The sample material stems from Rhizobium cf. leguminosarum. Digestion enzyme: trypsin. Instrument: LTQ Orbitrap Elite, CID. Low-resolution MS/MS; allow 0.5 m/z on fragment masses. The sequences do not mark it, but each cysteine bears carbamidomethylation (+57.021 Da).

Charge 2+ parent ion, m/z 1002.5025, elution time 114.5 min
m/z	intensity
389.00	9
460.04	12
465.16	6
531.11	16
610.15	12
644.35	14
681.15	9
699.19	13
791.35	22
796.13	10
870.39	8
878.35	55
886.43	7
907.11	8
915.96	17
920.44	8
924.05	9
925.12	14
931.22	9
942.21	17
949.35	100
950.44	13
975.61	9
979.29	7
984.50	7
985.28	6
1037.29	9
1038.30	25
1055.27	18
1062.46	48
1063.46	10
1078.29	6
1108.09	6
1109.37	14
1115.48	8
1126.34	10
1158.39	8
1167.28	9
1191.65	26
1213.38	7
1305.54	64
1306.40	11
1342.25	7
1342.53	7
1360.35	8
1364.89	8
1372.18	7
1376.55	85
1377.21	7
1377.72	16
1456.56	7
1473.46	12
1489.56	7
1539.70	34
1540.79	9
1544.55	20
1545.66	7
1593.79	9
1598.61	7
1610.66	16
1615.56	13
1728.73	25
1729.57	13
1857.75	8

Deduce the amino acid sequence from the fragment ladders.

A precursor at m/z 1002.5025 with charge 2+ means a neutral mass of 2002.990 Da.

The y ions, taken from the C-terminus, build up from water plus a proton (19.018):
y? 389.00: +369.98 = a gap that this step does not resolve
y? 460.04: +71.04 = A
y? 531.11: +71.07 = A
y? 791.35: +260.24 = a mass that would fit E + M, or F + L/I, or L/I + M(+15.99), or P + Y
y? 878.35: +87.00 = S
y? 949.35: +71.00 = A
y? 1062.46: +113.11 = L/I
y? 1191.65: +129.19 = E
y? 1305.54: +113.89 = N
y? 1376.55: +71.01 = A
y? 1539.70: +163.15 = Y
y? 1610.66: +70.96 = A
The whole peptide (MH+) lies 393.34 above the last y ion, matching a gap that this step does not resolve

b series, read from the N-terminus, starting from a proton (1.007):
b? 465.16: +464.15 = a gap that this step does not resolve
b? 699.19: +234.03 = a mass that would fit A + Y, or F + S, or H + P, or M(+15.99) + S
b? 942.21: +243.02 = a mass that would fit D + K/Q, or E + N, or G + W, or R + S
b? 1055.27: +113.06 = L/I
b? 1126.34: +71.07 = A
b? 1213.38: +87.04 = S
b? 1360.35: +146.97 = F
b? 1473.46: +113.11 = L/I
b? 1544.55: +71.09 = A
b? 1615.56: +71.01 = A
b? 1728.73: +113.17 = L/I
b? 1857.75: +129.02 = E
Between the last b ion and the whole peptide (MH+ - H2O): 128.24 = K/Q

So far the sequence reads [393.34 Da]AYANELASFLAALE(K/Q), with masses in place of the unread parts. I and L are not distinguished.

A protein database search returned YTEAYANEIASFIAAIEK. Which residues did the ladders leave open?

The gap of 393.34 is YTE, calculated 393.154.
Calculated mass 2002.989 Da; observed 2002.990 Da.

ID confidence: secure, 99%
Interpreted peaks:
| m/z | ion |
|---|---|
| 389.00 | y3 |
| 460.04 | y4 |
| 465.16 | b4 |
| 531.11 | y5 |
| 610.15 | b5-H2O |
| 644.35 | y6 or y12-H2O++ |
| 681.15 | b6-H2O |
| 699.19 | b6 |
| 791.35 | y7 |
| 796.13 | b7-NH3 |
| 870.39 | y16++ |
| 878.35 | y8 |
| 925.12 | b8-NH3 |
| 942.21 | b8 |
| 949.35 | y9 |
| 950.44 | y9 isotope |
| 1037.29 | b9-H2O |
| 1038.30 | b9-NH3 |
| 1055.27 | b9 |
| 1062.46 | y10 |
| 1063.46 | y10 isotope |
| 1109.37 | b10-NH3 |
| 1126.34 | b10 |
| 1191.65 | y11 |
| 1213.38 | b11 |
| 1305.54 | y12 |
| 1306.40 | y12 isotope |
| 1342.53 | b12-H2O |
| 1360.35 | b12 |
| 1376.55 | y13 |
| 1456.56 | b13-NH3 |
| 1473.46 | b13 |
| 1539.70 | y14 |
| 1540.79 | y14 isotope |
| 1544.55 | b14 |
| 1545.66 | b14 isotope |
| 1598.61 | b15-NH3 |
| 1610.66 | y15 |
| 1615.56 | b15 |
| 1728.73 | b16 |
| 1729.57 | b16 isotope |
| 1857.75 | b17 |